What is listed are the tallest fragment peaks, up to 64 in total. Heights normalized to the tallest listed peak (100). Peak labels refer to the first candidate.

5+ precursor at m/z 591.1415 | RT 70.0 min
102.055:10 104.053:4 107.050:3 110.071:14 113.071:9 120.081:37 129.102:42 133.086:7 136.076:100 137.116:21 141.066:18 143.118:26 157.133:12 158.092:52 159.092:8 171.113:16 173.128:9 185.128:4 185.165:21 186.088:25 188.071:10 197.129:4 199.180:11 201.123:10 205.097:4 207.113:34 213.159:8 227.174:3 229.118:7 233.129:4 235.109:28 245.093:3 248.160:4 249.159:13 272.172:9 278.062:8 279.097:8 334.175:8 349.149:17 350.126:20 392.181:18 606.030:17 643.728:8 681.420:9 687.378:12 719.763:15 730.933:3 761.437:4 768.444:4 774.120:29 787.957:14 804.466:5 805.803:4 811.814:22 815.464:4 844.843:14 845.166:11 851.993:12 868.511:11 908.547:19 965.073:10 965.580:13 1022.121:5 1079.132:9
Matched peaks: 136.08 -> imm(Y) | 158.09 -> a2 | 129.10 -> y1-18 | 120.08 -> imm(F) | 207.11 -> AY-28 internal | 774.12 -> y19^3 | 235.11 -> AY internal | 143.12 -> AV-28 internal | 186.09 -> b2 | 811.81 -> y20^3 | 185.17 -> VL-28 internal | 908.55 -> y15^2 | 392.18 -> LYD internal | 349.15 -> b3 | 606.03 -> y15^3 | 171.11 -> AV internal | 719.76 -> y18^3 | 787.96 -> y13^2 | 844.84 -> y21^3 | 965.58 -> y16^2 isotope | 851.99 -> y14^2 | 687.38 -> y6 | 199.18 -> II-28 internal | 868.51 -> y22^3 | 201.12 -> DI-28 internal | 102.06 -> imm(E) | 965.07 -> y16^2 | 1079.13 -> y18^2 | 681.42 -> y17^3 | 334.18 -> YAV internal | 213.16 -> VL internal | 643.73 -> y16^3 | 279.10 -> YD internal | 229.12 -> DI internal | 248.16 -> y2 | 815.46 -> y7 | 730.93 -> y12^2 | 227.17 -> II internal
Best hit: NAYAVLYDIILKNFEKLKKPRGETK - high
Mass error: +2.3 ppm; Explained intensity: 76%; Cleavages seen: 15 of 24; Source protein: Proteasome activator complex subunit 1 (PSME1, Q06323); Position in protein: 221-245; Protein's organism: Homo sapiens; Neutral mass: 2950.671 Da

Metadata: Species of origin: Homo sapiens. Sample conditions: material: cell lysate; method: SILAC, Q Exactive; silac pair: MCF-10A vs MCF-7. Digestion enzyme: trypsin. Fragmented using HCD.